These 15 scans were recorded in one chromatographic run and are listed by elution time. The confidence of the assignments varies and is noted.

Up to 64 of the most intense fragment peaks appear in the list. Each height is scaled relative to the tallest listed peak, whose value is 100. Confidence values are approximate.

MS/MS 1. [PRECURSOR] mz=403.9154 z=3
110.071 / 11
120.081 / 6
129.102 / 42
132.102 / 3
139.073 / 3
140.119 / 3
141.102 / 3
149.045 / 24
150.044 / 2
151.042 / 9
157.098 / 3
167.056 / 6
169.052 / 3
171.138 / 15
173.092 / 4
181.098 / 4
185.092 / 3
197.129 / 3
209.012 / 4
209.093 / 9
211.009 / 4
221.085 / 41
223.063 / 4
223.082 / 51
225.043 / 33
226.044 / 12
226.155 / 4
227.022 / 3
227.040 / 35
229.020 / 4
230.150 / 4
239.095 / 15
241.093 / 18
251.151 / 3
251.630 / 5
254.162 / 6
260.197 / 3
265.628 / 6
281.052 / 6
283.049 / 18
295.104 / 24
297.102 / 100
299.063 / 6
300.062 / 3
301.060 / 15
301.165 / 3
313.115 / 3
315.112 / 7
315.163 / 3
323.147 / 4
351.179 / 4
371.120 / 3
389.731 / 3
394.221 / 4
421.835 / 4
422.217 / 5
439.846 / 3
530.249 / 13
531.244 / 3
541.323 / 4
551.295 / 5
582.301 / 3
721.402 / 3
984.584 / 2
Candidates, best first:
- KPSSKAHLTKL [90%]
Mass error: +0.2 ppm
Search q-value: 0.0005
Protein match: AF4/FMR2 family member 4 (AFF4, Q9UHB7)
Residues: 288-298
Precursor neutral mass: 1208.724 Da
Matched peaks: imm(H) 110.071, y1 132.102, b3^2 157.098, b2 226.155, y2 260.197, y10^2 541.323, y9 984.584

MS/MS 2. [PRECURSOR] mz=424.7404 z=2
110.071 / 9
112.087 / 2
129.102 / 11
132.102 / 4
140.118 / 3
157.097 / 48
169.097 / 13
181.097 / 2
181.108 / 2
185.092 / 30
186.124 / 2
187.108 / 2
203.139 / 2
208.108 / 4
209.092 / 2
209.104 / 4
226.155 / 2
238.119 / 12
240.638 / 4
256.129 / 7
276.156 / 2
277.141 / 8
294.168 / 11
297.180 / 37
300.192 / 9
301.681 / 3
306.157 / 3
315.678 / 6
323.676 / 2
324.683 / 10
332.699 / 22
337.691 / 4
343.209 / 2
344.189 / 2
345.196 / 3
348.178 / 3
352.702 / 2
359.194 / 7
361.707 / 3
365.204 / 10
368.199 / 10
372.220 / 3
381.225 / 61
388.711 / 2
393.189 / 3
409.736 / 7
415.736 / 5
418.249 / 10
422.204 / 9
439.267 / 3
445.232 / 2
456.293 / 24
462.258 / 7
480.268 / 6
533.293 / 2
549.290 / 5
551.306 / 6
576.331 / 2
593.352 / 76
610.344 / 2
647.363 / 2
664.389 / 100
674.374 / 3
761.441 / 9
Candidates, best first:
- SPAHRPAL [99%]
Mass error: -0.2 ppm
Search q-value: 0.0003
Protein match: Sushi repeat-containing protein SRPX (SRPX, P78539)
Residues: 3-10
Precursor neutral mass: 847.466 Da
Matched peaks: imm(H) 110.071, imm(R-NH3) 112.087, y1 132.102, a2 157.097, internal PA 169.097, internal AH-CO 181.108, b2 185.092, y2 203.139, internal AH 209.104, b3-H2O 238.119, b3 256.129, internal HR 294.168, y5^2 297.180, y3 300.192, internal PAH 306.157, b6^2 323.676, y6^2 332.699, b7^2 359.194, internal AHR 365.204, y7^2 381.225, b4 393.189, prec-H2O^2 415.736, y4-NH3 439.267, y4 456.293, internal PAHR 462.258, b5 549.290, y5-NH3 576.331, y5 593.352, y6-NH3 647.363, y6 664.389, y7 761.441

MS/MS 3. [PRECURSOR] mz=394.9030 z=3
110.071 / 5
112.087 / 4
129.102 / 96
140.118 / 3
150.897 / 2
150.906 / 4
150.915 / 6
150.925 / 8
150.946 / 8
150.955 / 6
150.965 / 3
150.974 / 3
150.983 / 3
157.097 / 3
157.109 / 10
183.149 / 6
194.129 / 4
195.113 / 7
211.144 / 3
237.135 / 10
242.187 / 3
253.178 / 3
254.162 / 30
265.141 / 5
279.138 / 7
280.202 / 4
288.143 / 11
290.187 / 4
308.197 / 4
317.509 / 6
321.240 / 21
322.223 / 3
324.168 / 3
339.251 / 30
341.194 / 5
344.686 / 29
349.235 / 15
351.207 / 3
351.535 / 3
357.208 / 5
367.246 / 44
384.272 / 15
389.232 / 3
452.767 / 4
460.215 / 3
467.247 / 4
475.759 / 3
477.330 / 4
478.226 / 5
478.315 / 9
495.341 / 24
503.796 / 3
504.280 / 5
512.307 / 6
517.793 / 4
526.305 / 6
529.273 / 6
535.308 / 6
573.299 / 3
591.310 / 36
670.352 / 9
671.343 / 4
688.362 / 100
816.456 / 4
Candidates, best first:
- RPIKPSRSEI [99%]
Mass error: -0.7 ppm
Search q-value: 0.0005
Protein match: Phosphatidylinositol 3,4,5-trisphosphate 5-phosphatase 1 (INPP5D, Q92835)
Residues: 1120-1129
Precursor neutral mass: 1181.687 Da
Matched peaks: imm(R-NH3) 112.087, internal PI-CO 183.149, internal PI 211.144, b2-NH3 237.135, internal IK 242.187, b2 254.162, a3 339.251, internal PSR 341.194, y6^2 344.686, b3-H2O 349.235, b3 367.246, prec-NH3^3 389.232, internal SRSE 460.215, b4-H2O 477.330, b4-NH3 478.315, b4 495.341, y4 504.280, b9-NH3^2 517.793, b9^2 526.305, y5-H2O 573.299, y5 591.310, y6-H2O 670.352, y6-NH3 671.343, y6 688.362, y7 816.456

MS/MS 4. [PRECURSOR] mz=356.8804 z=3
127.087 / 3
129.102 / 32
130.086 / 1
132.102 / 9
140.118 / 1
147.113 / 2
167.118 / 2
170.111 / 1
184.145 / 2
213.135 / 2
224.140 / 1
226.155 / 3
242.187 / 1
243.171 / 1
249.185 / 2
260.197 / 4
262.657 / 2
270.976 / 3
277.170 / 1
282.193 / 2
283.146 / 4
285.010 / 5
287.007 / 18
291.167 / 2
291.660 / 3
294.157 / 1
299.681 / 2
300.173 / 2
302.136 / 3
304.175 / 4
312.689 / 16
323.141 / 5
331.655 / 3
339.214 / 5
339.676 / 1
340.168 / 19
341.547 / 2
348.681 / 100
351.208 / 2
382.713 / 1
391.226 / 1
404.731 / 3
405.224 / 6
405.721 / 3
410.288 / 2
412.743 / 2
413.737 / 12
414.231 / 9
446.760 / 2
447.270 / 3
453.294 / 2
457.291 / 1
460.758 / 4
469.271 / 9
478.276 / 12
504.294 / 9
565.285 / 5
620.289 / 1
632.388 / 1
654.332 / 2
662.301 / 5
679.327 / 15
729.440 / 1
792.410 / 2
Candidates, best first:
- NPRRGDIKL [99%]
Mass error: -0.6 ppm
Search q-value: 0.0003
Protein match: Protein angel homolog 2 (ANGEL2, Q5VTE6)
Residues: 314-322
Precursor neutral mass: 1067.619 Da
Matched peaks: y1 132.102, y2-H2O 242.187, y2-NH3 243.171, y2 260.197, b4^2 262.657, b5^2 291.167, b6-H2O^2 339.676, b6-NH3^2 340.168, b6^2 348.681, prec-NH3^3 351.208, b7^2 405.224, b8-NH3^2 460.758, b8^2 469.271, b6-NH3 679.327, b7-NH3 792.410

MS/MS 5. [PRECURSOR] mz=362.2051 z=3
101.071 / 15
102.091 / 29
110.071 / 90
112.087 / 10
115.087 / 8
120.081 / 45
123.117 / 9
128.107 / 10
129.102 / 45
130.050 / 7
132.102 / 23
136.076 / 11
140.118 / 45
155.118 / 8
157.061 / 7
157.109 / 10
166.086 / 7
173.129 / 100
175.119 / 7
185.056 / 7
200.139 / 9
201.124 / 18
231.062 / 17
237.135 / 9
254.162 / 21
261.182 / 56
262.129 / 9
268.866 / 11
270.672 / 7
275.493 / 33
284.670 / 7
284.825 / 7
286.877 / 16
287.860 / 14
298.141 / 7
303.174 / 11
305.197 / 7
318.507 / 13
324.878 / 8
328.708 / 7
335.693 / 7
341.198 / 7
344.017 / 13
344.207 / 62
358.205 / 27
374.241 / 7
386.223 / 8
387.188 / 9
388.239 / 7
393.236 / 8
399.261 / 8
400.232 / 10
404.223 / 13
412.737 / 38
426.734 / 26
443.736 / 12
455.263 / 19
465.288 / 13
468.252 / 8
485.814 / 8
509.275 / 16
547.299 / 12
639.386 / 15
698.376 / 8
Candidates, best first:
- RPRASFHTI [99%]
Mass error: -0.3 ppm
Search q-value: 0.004
Protein match: ELL-associated factor 1 (EAF1, Q96JC9)
Residues: 25-33
Precursor neutral mass: 1083.593 Da
Matched peaks: imm(H) 110.071, imm(R-NH3) 112.087, imm(F) 120.081, y1 132.102, b2-NH3 237.135, b2 254.162, b5^2 284.670, b6^2 358.205, b3-NH3 393.236, b7^2 426.734, b8-H2O^2 468.252, b6-NH3 698.376

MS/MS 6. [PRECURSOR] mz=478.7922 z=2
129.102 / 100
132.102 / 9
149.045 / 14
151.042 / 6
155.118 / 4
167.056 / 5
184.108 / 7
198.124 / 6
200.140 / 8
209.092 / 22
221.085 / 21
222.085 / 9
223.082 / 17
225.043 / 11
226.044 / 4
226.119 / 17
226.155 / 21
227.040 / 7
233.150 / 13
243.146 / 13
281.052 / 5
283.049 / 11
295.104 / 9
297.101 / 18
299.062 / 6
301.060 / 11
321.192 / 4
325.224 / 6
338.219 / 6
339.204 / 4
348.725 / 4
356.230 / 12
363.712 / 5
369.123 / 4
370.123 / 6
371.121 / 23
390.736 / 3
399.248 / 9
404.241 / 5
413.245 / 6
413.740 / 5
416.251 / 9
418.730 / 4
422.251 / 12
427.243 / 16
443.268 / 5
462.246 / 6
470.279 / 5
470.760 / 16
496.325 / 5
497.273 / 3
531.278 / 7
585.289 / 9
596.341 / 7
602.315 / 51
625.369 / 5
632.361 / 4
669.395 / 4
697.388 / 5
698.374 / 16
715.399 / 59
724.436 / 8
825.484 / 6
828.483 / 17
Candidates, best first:
- KPVKGDVTL [90%]
Mass error: -0.4 ppm
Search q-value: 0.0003
Protein match: CD109 antigen (CD109, Q6YHK3)
Residues: 258-266
Precursor neutral mass: 955.570 Da
Matched peaks: y1 132.102, b2 226.155, y2 233.150, b3 325.224, b8-H2O^2 404.241, b8^2 413.245, prec-NH3^2 470.279, b6 625.369, y6 632.361, b7 724.436, b8 825.484, y8 828.483

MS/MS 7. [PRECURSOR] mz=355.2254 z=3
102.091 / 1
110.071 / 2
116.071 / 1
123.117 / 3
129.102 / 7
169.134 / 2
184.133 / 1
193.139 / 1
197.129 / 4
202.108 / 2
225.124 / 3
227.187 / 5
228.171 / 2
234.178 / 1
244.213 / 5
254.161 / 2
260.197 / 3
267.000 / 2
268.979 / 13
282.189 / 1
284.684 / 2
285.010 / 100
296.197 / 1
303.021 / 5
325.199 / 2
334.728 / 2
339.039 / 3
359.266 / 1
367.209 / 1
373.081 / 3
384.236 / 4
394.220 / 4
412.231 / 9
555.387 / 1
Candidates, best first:
- RPASPPVVKL [90%]
Mass error: -0.6 ppm
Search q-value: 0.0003
Protein match: Sphingosine-1-phosphate phosphatase 1 (SGPP1, Q9BX95)
Residues: 185-194
Precursor neutral mass: 1062.654 Da
Matched peaks: b2 254.161, y2 260.197, b3 325.199, y3 359.266, a4 384.236, b4-H2O 394.220, b4 412.231, y5 555.387

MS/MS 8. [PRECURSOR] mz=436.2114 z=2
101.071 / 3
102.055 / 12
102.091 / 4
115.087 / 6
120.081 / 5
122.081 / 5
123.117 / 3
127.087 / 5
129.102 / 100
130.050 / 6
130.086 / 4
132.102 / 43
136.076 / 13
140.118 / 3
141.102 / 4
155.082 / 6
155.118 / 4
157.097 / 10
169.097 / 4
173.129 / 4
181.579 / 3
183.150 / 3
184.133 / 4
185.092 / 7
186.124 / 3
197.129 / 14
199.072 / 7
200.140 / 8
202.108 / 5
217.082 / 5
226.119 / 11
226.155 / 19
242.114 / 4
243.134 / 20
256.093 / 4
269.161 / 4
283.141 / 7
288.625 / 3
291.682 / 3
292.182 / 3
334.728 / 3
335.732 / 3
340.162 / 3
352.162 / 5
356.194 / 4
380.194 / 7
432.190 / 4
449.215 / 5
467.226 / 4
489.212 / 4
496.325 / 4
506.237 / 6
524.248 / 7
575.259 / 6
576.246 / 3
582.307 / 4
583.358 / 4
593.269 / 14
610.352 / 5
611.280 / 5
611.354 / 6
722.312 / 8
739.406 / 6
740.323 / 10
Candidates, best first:
- SPGPQGSEL [99%]
Mass error: -0.1 ppm
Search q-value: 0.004
Protein match: Eomesodermin homolog (EOMES, O95936)
Residues: 148-156
Precursor neutral mass: 870.408 Da
Matched peaks: imm(Q) 101.071, imm(E) 102.055, y1 132.102, a2 157.097, b2 185.092, b3 242.114, y2-H2O 243.134, internal GPQ 283.141, internal GPQG 340.162, internal PGPQ 380.194, b5-H2O 449.215, b5 467.226, b6-H2O 506.237, b6 524.248, b7-H2O 593.269, b7 611.280, b8-H2O 722.312, b8 740.323

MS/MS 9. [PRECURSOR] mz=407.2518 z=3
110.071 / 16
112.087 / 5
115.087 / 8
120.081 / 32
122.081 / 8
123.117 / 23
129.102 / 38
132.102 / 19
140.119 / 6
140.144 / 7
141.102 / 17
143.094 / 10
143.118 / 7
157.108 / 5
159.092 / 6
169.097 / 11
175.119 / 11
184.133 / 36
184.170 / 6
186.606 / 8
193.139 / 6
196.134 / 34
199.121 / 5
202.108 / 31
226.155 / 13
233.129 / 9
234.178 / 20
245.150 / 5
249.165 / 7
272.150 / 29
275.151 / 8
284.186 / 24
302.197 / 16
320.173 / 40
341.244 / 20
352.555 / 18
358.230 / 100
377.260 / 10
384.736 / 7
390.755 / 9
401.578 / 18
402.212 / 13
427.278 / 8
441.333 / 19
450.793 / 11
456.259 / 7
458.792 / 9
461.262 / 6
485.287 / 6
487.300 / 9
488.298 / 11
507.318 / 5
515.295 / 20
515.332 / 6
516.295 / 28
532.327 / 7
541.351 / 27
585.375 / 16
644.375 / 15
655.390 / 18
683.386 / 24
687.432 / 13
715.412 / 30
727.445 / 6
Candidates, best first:
- RYPVILRRF [90%]
Mass error: -1.1 ppm
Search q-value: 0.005
Protein match: 5-oxoprolinase (OPLAH, O14841)
Residues: 1154-1162
Precursor neutral mass: 1218.734 Da
Matched peaks: imm(R-NH3) 112.087, imm(F) 120.081, b2 320.173, prec-NH3^3 401.578, y7^2 450.793, y3-NH3 461.262, a4 488.298, b4 516.295, y8^2 532.327, y5-NH3 687.432

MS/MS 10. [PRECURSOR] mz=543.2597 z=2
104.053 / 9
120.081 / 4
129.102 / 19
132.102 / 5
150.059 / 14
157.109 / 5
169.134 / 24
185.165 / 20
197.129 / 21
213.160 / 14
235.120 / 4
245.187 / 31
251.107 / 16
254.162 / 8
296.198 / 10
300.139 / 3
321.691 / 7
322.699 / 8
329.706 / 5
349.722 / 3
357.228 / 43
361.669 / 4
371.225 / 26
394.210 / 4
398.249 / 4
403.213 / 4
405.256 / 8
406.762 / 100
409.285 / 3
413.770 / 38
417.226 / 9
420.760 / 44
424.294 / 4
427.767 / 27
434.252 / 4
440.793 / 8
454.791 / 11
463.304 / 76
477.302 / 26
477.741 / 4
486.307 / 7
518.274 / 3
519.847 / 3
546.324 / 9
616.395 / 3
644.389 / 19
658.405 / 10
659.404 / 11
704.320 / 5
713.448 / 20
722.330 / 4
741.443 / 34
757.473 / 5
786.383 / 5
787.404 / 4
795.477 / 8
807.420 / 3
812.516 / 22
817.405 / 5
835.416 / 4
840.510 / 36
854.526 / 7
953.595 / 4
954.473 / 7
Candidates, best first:
- MPAPHTSITM [90%]
Mass error: +0.3 ppm
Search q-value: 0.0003
Protein match: WD repeat-containing protein 81 (WDR81, Q562E7)
Residues: 1748-1757
Precursor neutral mass: 1084.505 Da
Matched peaks: imm(M) 104.053, y1 150.059, y2 251.107, b3 300.139, b7^2 361.669, y9^2 477.741, b7-H2O 704.320, b7 722.330, y7 786.383, a8 807.420, b8-H2O 817.405, b8 835.416, y9 954.473
Apparently also in the isolation window: RPYKPVVLL, charge 2, m/z 542.85; its peaks: y1 132.102, y2 245.187, b2 254.162, b3 417.226, b6 741.443, b7 840.510, b8 953.595

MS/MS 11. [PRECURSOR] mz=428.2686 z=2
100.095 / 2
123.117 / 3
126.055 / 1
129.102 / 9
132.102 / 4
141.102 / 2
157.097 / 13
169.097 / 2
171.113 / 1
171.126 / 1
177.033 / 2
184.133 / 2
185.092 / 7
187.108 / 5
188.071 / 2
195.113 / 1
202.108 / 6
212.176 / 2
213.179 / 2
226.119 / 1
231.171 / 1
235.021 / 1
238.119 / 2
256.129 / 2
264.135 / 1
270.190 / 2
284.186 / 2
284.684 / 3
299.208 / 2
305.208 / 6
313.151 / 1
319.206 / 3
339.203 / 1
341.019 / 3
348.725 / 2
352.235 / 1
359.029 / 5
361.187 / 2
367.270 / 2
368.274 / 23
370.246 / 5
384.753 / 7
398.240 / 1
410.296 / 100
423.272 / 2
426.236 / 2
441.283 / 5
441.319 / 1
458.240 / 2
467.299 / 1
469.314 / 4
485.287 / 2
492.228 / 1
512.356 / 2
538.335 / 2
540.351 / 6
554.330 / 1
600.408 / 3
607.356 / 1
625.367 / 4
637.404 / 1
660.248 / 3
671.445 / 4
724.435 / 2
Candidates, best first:
- SPAGLKAVL [99%]
Mass error: +0.1 ppm
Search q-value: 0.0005
Protein match: Integrator complex subunit 5 (INTS5, Q6P9B9)
Residues: 681-689
Precursor neutral mass: 854.523 Da
Matched peaks: y1 132.102, a2 157.097, b2 185.092, y2 231.171, b3-H2O 238.119, b3 256.129, b4 313.151, y8^2 384.753, a5 398.240, b5 426.236, b6 554.330, y6 600.408, b7-H2O 607.356, b7 625.367, y7 671.445, b8 724.435

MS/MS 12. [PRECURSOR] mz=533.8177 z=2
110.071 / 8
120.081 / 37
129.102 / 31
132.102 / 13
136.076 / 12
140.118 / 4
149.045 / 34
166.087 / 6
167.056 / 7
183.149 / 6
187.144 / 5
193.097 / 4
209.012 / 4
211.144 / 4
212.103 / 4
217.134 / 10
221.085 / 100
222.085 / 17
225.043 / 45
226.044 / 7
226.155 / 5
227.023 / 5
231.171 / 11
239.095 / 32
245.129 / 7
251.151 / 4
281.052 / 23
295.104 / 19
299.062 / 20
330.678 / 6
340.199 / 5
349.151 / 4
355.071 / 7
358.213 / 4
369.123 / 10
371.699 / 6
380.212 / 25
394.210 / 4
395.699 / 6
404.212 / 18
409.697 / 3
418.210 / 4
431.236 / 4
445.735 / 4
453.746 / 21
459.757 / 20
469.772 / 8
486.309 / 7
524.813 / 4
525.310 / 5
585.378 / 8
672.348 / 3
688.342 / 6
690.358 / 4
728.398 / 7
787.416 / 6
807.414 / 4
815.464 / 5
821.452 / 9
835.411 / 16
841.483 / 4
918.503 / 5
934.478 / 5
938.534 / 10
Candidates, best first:
- KPLFKVSTF [90%]
Mass error: -1.3 ppm
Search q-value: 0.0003
Protein match: Dedicator of cytokinesis protein 10 (DOCK10, Q96BY6)
Residues: 840-848
Precursor neutral mass: 1065.621 Da
Matched peaks: imm(F) 120.081, y1 166.087, b2 226.155, y8^2 469.772, b4 486.309, prec-H2O^2 524.813, prec-NH3^2 525.310, y6 728.398, y7 841.483, y8 938.534
Apparently also in the isolation window: FPNKQGYVL, charge 2, m/z 533.29; its peaks: y1 132.102, y2 231.171, b2 245.129, b6 672.348, y7 821.452, b7 835.411, y8 918.503, b8 934.478

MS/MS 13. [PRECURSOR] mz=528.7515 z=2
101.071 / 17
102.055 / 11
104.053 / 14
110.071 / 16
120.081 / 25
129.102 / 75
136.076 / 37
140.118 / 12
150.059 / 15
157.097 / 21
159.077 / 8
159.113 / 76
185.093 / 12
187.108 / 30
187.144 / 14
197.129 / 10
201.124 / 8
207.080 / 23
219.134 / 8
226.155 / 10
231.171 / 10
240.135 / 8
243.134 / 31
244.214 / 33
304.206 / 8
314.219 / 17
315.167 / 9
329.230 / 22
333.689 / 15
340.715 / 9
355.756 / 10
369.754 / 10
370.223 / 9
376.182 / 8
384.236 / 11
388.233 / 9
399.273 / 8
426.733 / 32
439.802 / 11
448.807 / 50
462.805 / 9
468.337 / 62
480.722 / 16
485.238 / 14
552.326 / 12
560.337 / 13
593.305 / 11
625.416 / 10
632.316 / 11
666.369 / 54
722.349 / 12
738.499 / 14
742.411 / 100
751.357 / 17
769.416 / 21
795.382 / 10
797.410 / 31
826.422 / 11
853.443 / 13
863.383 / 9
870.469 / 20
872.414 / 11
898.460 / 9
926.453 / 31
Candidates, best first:
- SPMQHLGVGM [90%]
Mass error: -0.7 ppm
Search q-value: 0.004
Protein match: Zinc finger E-box-binding homeobox 2 (ZEB2, O60315)
Residues: 434-443
Precursor neutral mass: 1055.488 Da
Matched peaks: imm(Q) 101.071, imm(M) 104.053, imm(H) 110.071, y1 150.059, a2 157.097, b2 185.093, y2 207.080, b7^2 376.182, y9^2 485.238, b7 751.357, y8 872.414
Apparently also in the isolation window: RPGLQNMEL, charge 2, m/z 529.28; its peaks: b5 552.326, b6 666.369, b7 797.410, b8 926.453

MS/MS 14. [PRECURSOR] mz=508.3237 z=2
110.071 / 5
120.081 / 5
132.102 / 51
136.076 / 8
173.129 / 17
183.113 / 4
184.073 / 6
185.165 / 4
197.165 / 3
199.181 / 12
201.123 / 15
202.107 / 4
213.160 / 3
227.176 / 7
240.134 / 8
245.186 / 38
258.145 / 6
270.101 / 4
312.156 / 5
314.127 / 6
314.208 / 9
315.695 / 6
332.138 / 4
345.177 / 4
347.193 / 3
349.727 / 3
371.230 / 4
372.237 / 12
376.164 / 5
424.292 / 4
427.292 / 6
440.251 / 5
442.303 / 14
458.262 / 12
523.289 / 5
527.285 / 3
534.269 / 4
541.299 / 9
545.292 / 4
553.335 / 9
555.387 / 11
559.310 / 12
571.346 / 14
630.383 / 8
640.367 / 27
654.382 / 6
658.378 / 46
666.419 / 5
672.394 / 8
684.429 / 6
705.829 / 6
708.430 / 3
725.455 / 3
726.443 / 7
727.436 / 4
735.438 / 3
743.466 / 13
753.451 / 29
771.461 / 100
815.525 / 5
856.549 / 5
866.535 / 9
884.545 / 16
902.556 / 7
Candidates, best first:
- ISKELISLL [80%]
- LSEKTVLLL [5%]
More than one peptide fits the precursor and some of the fragments.
Precursor neutral mass: 1014.633 Da
Matched peaks (best match): y1 132.102, a2 173.129, b2-H2O 183.113, b2 201.123, y2-H2O 227.176, internal KE-H2O 240.134, y2 245.186, internal KE 258.145, y3-H2O 314.208, internal SKE 345.177, internal KEL 371.230, y4-H2O 427.292, b4-H2O 440.251, b4 458.262, b5-H2O 553.335, b5 571.346, b6-H2O 666.419, b6 684.429, a7 743.466, b7-H2O 753.451, b7 771.461, y7 815.525, a8 856.549, b8-H2O 866.535, b8 884.545, y8 902.556

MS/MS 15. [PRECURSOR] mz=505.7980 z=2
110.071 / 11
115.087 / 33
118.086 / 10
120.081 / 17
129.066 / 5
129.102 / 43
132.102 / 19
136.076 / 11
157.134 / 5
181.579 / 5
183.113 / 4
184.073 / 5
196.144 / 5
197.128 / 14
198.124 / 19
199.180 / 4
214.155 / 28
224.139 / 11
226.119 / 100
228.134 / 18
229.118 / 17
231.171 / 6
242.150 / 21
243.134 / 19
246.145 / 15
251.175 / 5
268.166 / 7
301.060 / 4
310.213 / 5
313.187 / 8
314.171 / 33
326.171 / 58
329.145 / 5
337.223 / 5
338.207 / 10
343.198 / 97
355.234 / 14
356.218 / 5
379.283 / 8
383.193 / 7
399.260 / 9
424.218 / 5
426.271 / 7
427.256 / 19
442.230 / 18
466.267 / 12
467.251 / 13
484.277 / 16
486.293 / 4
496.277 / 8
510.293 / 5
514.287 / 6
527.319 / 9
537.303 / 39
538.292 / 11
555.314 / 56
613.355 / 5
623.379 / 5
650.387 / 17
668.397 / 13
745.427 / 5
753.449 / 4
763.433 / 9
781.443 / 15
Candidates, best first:
- QILEAIPQV [99%]
Mass error: +0.6 ppm
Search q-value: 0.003
Protein match: GMP reductase 2 (GMPR2, Q9P2T1)
Residues: 115-123
Precursor neutral mass: 1009.581 Da
Matched peaks: y1 118.086, internal PQ-CO 198.124, a2 214.155, b2-H2O 224.139, internal PQ 226.119, y2-H2O 228.134, y2-NH3 229.118, b2 242.150, internal LE 243.134, y2 246.145, internal LEA 314.171, y3-NH3 326.171, b3-H2O 337.223, b3-NH3 338.207, y3 343.198, b3 355.234, internal ILE 356.218, internal ILEA 427.256, b4-H2O 466.267, b4-NH3 467.251, b4 484.277, y5-NH3 510.293, y5 527.319, b5-H2O 537.303, b5-NH3 538.292, b5 555.314, b6-H2O 650.387, b6 668.397

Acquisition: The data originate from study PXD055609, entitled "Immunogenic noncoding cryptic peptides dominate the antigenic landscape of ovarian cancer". The sample was taken from Homo sapiens. Recorded for this sample: clinical group: metastatic ovarian cancer; extract: HLA class I immunopeptidome. Digestion enzyme: none used. Instrument and fragmentation method: Orbitrap Eclipse, HCD.